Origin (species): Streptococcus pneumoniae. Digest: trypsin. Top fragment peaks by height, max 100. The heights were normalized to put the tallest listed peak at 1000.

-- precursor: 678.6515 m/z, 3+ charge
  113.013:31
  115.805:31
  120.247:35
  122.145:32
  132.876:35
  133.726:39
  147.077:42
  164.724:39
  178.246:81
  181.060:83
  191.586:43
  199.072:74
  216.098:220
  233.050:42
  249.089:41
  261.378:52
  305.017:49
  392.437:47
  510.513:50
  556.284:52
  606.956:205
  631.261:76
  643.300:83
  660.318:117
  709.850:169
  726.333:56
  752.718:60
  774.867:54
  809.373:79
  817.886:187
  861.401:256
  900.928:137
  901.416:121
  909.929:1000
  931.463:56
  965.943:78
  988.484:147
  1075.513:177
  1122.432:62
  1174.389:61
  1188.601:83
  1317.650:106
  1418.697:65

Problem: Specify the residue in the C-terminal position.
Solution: R = arginine.

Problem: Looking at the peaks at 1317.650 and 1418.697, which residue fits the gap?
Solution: Subtraction gives 101.047, which matches the residue mass of threonine (T) (101.048).

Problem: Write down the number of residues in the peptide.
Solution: Residues: 18.

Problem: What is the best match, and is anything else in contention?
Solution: SQPSSETELSGNKQEQER [99%]

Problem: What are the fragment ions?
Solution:
909.93 → y16^2
861.40 → y15^2
216.10 → b2
606.96 → y16^3
817.89 → y14^2
1075.51 → y9
709.85 → y12^2
988.48 → y8
900.93 → y16-H2O^2
901.42 → y16-NH3^2
1317.65 → y11
1188.60 → y10
809.37 → y14-NH3^2
631.26 → int(PSSETE)
199.07 → b2-NH3
1418.70 → y12
931.46 → y7